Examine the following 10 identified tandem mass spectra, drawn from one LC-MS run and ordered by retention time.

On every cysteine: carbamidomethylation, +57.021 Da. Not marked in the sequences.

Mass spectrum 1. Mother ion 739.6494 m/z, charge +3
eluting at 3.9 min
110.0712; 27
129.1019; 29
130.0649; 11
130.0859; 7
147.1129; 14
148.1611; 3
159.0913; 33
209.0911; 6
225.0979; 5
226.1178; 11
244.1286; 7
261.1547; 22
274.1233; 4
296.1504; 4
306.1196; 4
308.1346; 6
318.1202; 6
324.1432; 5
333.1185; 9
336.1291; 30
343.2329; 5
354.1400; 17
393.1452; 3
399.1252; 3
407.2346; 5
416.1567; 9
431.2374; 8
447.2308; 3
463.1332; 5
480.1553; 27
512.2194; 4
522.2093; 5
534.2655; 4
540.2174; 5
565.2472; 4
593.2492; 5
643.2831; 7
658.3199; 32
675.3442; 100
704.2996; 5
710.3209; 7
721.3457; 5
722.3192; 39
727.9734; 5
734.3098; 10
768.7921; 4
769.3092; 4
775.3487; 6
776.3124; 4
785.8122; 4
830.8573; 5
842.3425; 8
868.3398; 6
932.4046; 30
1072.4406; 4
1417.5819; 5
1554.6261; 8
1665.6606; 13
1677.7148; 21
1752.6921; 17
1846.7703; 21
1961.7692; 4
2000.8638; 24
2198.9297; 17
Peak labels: {"147.1129": "y1 +K", "261.1547": "y2 +N", "447.2308": "y3 +W", "534.2655": "y4 +S", "710.3209": "y12^2", "1677.7148": "y14 +EE", "932.4046": "y15^2 +W", "2000.8638": "y16 +H", "354.1400": "b3 +ESH", "540.2174": "b4 +W", "842.3425": "b14^2", "129.1019": "y1-H2O", "130.0859": "y1-NH3", "244.1286": "y2-NH3", "830.8573": "y14-NH3^2", "1846.7703": "y15-NH3", "336.1291": "b3-H2O", "522.2093": "b4-H2O", "776.3124": "b13-H2O^2", "1665.6606": "b14-H2O", "1752.6921": "b15-H2O", "225.0979": "int(SH)", "296.1504": "int(HW-CO)", "324.1432": "int(HW)", "110.0712": "immonium H", "159.0913": "immonium W"}
Candidate: ESHWEENRNENSGNSWNK
Posterior probability: 90%
Other candidates: none

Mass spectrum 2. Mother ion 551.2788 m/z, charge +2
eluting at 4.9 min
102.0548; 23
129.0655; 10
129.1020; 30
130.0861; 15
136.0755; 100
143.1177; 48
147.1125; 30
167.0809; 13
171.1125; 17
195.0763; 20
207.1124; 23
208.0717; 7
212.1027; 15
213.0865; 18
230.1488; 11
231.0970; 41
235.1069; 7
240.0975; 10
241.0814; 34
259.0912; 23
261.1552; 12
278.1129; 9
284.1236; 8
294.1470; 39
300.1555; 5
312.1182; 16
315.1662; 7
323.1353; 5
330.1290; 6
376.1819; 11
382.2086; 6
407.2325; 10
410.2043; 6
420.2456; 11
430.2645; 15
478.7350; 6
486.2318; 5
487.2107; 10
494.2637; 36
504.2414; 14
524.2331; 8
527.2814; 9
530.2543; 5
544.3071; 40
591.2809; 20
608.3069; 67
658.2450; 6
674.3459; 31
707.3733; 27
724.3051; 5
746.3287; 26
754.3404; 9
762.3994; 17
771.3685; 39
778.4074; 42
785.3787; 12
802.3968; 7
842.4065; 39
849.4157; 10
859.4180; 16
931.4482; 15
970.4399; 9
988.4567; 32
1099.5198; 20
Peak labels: {"147.1125": "y1 +K", "261.1552": "y2 +N", "376.1819": "y3 +D", "504.2414": "y4 +Q", "674.3459": "y6 +GI", "802.3968": "y7 +Q", "931.4482": "y8 +E", "171.1125": "b2 +GL", "300.1555": "b3 +E", "129.1020": "y1-H2O", "130.0861": "y1-NH3", "486.2318": "y4-H2O", "487.2107": "y4-NH3", "785.3787": "y7-NH3", "410.2043": "b4-H2O", "143.1177": "a2", "102.0548": "immonium E"}
Candidate: GLEQGIQDNK
Posterior probability: 99%
Other candidates: none
Looks chimeric with: EEAYNSLM(ox)K (2+), giving b2 259.0912, y2 294.1470, b3 330.1290, y3 407.2325, y4 494.2637, y5 608.3069, y6 771.3685, y7 842.4065

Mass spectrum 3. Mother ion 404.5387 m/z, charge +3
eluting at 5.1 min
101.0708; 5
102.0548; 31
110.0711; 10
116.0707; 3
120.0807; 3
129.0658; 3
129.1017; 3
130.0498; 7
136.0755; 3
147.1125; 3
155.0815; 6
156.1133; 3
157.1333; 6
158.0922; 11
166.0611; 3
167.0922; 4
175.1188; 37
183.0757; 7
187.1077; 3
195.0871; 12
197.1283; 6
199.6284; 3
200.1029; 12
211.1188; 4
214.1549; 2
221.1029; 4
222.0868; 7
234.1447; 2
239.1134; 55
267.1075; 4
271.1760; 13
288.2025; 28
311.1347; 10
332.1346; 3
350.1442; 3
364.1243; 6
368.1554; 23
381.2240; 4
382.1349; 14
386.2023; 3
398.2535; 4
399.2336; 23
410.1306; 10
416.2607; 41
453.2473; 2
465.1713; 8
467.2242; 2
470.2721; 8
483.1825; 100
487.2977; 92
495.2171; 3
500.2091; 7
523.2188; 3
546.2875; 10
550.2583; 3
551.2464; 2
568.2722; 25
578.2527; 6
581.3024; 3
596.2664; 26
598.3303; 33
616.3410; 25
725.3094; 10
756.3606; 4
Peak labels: {"175.1188": "y1 +R", "288.2025": "y2 +I", "416.2607": "y3 +Q", "487.2977": "y4 +A", "616.3410": "y5 +E", "239.1134": "b2 +TH", "368.1554": "b3 +E", "483.1825": "b4 +D", "596.2664": "b5 +I", "725.3094": "b6 +E", "158.0922": "y1-NH3", "271.1760": "y2-NH3", "398.2535": "y3-H2O", "399.2336": "y3-NH3", "470.2721": "y4-NH3", "598.3303": "y5-H2O", "221.1029": "b2-H2O", "350.1442": "b3-H2O", "465.1713": "b4-H2O", "578.2527": "b5-H2O", "211.1188": "a2", "568.2722": "a5", "200.1029": "int(AQ)", "267.1075": "int(HE)", "364.1243": "int(HED-H2O)", "382.1349": "int(HED)", "495.2171": "int(HEDI)", "101.0708": "immonium Q", "102.0548": "immonium E", "110.0711": "immonium H"}
Candidate: THEDIEAQIR
Posterior probability: 99%
Other candidates: none

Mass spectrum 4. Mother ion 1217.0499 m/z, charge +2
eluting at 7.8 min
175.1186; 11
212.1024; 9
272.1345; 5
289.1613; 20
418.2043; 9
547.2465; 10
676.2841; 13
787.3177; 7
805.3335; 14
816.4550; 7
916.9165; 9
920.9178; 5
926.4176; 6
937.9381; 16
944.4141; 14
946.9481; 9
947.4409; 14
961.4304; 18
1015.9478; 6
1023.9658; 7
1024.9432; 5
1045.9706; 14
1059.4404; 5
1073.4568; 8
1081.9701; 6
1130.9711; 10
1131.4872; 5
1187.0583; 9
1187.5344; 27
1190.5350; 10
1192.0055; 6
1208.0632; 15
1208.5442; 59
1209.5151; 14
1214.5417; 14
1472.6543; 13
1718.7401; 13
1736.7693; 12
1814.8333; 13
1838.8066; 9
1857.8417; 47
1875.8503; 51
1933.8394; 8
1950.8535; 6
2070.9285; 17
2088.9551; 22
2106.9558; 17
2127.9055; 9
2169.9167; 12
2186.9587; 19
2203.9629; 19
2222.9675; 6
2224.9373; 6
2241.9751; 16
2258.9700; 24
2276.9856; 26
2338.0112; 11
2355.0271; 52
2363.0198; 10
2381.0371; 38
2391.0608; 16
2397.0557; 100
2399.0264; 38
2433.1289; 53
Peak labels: {"175.1186": "y1 +R", "289.1613": "y2 +N", "418.2043": "y3 +E", "547.2465": "y4 +E", "676.2841": "y5 +E", "805.3335": "y6 +E", "961.4304": "y7 +R", "946.9481": "y15^2", "2106.9558": "y17 +VD", "212.1024": "b2 +NP", "1472.6543": "b13", "2258.9700": "b19", "272.1345": "y2-NH3", "787.3177": "y6-H2O", "944.4141": "y7-NH3", "1059.4404": "y8-NH3", "1214.5417": "y9-H2O", "1875.8503": "y15-NH3", "937.9381": "y15-H2O^2", "2088.9551": "y17-H2O", "2203.9629": "y18-H2O", "2127.9055": "b18-NH3", "2241.9751": "b19-NH3", "1208.5442": "precursor-NH3^2"}
Candidate: NPDVDTSFLPDRDREEEENR
Posterior probability: 99%
Other candidates: none

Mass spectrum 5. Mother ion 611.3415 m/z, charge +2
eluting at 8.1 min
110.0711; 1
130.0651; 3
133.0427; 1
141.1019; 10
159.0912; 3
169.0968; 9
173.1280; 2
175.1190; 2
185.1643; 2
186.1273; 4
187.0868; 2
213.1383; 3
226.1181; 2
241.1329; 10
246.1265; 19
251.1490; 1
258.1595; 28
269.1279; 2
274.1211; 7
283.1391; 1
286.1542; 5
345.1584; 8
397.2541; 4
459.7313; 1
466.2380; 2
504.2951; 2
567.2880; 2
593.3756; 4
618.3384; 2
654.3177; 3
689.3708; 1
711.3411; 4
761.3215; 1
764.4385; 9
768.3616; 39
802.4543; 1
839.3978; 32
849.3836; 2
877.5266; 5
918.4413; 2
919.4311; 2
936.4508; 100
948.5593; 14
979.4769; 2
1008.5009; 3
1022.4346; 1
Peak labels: {"397.2541": "y3 +HLK", "593.3756": "y5 +PV", "764.4385": "y7 +GN", "877.5266": "y8 +I", "948.5593": "y9 +A", "274.1211": "b2 +CI", "345.1584": "b3 +A", "133.0427": "a1", "246.1265": "a2", "110.0711": "immonium H"}
Candidate: CIAIGNPVHLK
Posterior probability: 99%
Other candidates: none

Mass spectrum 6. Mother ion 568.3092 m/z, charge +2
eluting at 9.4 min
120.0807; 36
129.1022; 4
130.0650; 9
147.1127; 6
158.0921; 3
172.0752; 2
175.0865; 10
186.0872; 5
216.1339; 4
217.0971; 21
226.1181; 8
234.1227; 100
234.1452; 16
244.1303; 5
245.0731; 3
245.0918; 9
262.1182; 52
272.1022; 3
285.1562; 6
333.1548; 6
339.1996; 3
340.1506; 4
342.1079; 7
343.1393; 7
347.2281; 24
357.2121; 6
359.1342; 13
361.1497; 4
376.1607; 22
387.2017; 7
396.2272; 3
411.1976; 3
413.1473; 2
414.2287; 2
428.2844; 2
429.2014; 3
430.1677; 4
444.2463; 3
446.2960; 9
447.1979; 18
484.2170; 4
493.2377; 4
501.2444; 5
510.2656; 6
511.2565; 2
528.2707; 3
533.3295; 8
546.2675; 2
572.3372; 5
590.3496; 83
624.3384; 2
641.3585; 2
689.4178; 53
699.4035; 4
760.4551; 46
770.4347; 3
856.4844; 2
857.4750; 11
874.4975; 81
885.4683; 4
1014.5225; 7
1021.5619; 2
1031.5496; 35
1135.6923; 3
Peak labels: {"147.1127": "y1 +K", "234.1452": "y2 +S", "347.2281": "y3 +L", "446.2960": "y4 +V", "533.3295": "y5 +S", "590.3496": "y6 +G", "689.4178": "y7 +V", "760.4551": "y8 +A", "874.4975": "y9 +N", "1021.5619": "y10 +F", "262.1182": "b2 +NF", "376.1607": "b3 +N", "447.1979": "b4 +A", "546.2675": "b5 +V", "129.1022": "y1-H2O", "216.1339": "y2-H2O", "428.2844": "y4-H2O", "572.3372": "y6-H2O", "856.4844": "y9-H2O", "857.4750": "y9-NH3", "245.0918": "b2-NH3", "359.1342": "b3-NH3", "430.1677": "b4-NH3", "234.1227": "a2", "158.0921": "int(NA-CO)", "186.0872": "int(NA)", "226.1181": "int(VGS-H2O)", "244.1303": "int(VGS)", "285.1562": "int(NAV)", "333.1548": "int(FNA)", "357.2121": "int(GSVL)", "120.0807": "immonium F"}
Candidate: NFNAVGSVLSK
Posterior probability: 99%
Other candidates: none

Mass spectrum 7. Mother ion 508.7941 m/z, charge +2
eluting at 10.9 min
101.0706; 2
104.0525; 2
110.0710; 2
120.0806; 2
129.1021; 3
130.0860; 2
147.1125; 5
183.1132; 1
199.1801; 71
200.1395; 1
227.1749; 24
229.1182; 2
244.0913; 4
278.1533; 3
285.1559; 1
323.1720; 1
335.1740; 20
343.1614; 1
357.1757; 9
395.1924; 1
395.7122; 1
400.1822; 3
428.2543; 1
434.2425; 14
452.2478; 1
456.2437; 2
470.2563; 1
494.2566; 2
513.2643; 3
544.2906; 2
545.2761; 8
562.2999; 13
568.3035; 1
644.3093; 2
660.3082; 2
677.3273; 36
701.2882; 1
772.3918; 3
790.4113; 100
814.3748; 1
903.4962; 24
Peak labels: {"147.1125": "y1 +K", "278.1533": "y2 +M", "335.1740": "y3 +G", "434.2425": "y4 +V", "562.2999": "y5 +Q", "677.3273": "y6 +D", "790.4113": "y7 +L", "395.7122": "y7^2", "903.4962": "y8 +L", "452.2478": "y8^2", "227.1749": "b2 +LL", "129.1021": "y1-H2O", "130.0860": "y1-NH3", "545.2761": "y5-NH3", "199.1801": "a2", "229.1182": "int(LD)", "244.0913": "int(DQ)", "285.1559": "int(QVG)", "343.1614": "int(DQV)", "357.1757": "int(LDQ)", "400.1822": "int(DQVG)", "456.2437": "int(LDQV)", "470.2563": "int(LLDQ)", "101.0706": "immonium Q", "104.0525": "immonium M"}
Candidate: LLLDQVGMK
Posterior probability: 99%
Other candidates: none

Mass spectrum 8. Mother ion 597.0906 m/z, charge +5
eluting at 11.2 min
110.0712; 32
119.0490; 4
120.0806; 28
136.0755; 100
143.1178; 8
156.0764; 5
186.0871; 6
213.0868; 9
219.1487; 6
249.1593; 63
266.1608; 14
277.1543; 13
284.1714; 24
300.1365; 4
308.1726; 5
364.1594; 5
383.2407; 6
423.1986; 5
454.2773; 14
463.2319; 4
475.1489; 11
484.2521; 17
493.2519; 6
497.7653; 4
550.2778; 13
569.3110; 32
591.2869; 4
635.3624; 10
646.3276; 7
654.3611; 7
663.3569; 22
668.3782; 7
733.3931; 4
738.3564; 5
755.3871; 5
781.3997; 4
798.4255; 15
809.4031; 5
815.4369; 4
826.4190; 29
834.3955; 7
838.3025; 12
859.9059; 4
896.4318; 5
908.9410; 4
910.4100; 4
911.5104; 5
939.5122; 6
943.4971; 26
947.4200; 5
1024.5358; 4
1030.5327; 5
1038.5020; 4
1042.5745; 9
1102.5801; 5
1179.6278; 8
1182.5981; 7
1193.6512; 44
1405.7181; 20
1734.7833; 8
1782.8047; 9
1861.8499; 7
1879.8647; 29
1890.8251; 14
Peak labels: {"284.1714": "y2 +HK", "383.2407": "y3 +V", "454.2773": "y4 +A", "569.3110": "y5 +D", "668.3782": "y6 +V", "815.4369": "y7 +F", "943.4971": "y9 +GA", "1042.5745": "y10 +V", "1179.6278": "y11 +H", "1405.7181": "y13 +PE", "834.3955": "y15^2 +M(ox)D", "1782.8047": "y16 +D", "1879.8647": "y17 +P", "738.3564": "y20^3 +GLY", "277.1543": "b2 +YI", "826.4190": "b8", "939.5122": "b9 +L", "1102.5801": "b10 +Y", "266.1608": "y2-H2O", "798.4255": "y7-NH3", "646.3276": "y12-NH3^2", "1861.8499": "y17-H2O", "809.4031": "b8-NH3", "1182.5981": "b11-NH3", "249.1593": "a2", "911.5104": "a9", "186.0871": "int(AN)", "213.0868": "int(PD)", "308.1726": "int(LGH)", "364.1594": "int(PEH)", "423.1986": "int(EHVG)", "463.2319": "int(PEHV)", "475.1489": "int(PDM(ox)D)", "591.2869": "int(PEHVGA)", "110.0712": "immonium H", "120.0806": "immonium F", "136.0755": "immonium Y"}
Candidate: YIANLGHGLYPDM(ox)DPEHVGAFVDAVHK
Posterior probability: 99%
Other candidates: none

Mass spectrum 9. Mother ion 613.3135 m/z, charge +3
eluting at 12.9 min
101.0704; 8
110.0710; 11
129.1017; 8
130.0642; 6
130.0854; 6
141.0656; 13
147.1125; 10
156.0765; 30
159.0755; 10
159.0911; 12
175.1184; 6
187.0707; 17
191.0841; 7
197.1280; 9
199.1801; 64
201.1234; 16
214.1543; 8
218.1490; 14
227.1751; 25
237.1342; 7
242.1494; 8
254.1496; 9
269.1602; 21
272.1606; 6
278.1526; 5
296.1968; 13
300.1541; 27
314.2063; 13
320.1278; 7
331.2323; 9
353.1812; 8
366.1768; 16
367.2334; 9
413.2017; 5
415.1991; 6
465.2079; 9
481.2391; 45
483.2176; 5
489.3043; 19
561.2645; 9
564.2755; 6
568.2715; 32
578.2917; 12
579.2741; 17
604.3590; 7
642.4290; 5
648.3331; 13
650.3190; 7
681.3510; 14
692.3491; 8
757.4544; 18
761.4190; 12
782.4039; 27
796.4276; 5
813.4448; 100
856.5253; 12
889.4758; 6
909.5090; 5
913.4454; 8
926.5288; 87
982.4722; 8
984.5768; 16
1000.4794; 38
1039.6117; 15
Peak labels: {"147.1125": "y1 +K", "278.1526": "y2 +M", "648.3331": "y5 +LQE", "761.4190": "y6 +L", "889.4758": "y7 +Q", "237.1342": "b2 +VH", "366.1768": "b3 +E", "564.2755": "b5 +PT", "129.1017": "y1-H2O", "130.0854": "y1-NH3", "101.0704": "immonium Q", "110.0710": "immonium H", "159.0911": "immonium W"}
Candidate: VHEPTWAQQLLQEMK
Posterior probability: 90%
Other candidates: none

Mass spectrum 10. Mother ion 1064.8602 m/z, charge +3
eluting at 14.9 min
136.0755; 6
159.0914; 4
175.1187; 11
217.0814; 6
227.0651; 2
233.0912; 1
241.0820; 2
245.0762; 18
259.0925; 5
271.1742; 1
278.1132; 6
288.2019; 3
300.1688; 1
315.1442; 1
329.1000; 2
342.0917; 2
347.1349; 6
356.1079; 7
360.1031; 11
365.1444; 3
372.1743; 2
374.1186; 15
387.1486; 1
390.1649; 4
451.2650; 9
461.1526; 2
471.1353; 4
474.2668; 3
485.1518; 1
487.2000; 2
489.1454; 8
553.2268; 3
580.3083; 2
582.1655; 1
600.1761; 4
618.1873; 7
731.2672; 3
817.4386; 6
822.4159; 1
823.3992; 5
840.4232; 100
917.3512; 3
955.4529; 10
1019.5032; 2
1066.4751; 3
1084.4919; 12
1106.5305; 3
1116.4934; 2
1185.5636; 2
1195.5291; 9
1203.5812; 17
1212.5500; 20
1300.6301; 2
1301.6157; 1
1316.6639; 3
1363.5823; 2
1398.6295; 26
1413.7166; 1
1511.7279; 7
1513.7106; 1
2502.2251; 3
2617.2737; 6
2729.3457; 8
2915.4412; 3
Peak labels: {"175.1187": "y1 +R", "474.2668": "y4 +IGE", "817.4386": "y7 +LTE", "1019.5032": "y9 +SD", "1106.5305": "y10 +S", "1203.5812": "y11 +P", "1316.6639": "y12 +L", "2502.2251": "y22", "2729.3457": "y24 +LN", "2915.4412": "y26 +SV", "278.1132": "b2 +YN", "365.1444": "b3 +S", "1185.5636": "y11-H2O", "347.1349": "b3-H2O", "136.0755": "immonium Y"}
Candidate: YNSVLNSCCLRPDLAILPSSDLTEIGER
Posterior probability: 90%
Other candidates: none

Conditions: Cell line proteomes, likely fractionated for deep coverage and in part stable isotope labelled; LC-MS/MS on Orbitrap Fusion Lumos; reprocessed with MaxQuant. Digestion enzyme: trypsin. Spectra were acquired on Orbitrap Fusion Lumos.